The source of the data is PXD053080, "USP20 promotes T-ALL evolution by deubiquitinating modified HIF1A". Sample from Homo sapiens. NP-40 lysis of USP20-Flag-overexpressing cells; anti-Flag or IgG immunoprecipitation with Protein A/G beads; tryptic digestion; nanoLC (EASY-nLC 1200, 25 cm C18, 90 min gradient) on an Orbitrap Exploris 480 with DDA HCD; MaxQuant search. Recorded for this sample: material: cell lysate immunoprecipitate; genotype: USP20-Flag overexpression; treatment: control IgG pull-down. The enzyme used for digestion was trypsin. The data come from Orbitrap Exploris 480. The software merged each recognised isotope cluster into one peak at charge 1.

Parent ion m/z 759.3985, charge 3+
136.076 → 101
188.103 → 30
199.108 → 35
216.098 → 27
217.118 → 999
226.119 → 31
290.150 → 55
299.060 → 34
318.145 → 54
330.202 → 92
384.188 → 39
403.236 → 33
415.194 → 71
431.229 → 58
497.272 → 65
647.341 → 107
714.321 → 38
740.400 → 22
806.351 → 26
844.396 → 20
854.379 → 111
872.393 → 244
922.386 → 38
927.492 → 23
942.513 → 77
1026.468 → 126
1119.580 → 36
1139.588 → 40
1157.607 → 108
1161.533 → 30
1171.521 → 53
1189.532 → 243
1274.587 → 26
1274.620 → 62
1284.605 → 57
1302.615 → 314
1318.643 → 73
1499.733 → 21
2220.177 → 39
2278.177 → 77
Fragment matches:
* 415.194 = y4
* 1119.580 = y11
* 216.098 = b2
* 1157.607 = b11
* 1139.588 = b11-18
* 188.103 = a2
Putative peptide: NTPTSLHIHGVPPPVLNSPQGN [toss-up, 60%] or another sequence or form [toss-up, 40%]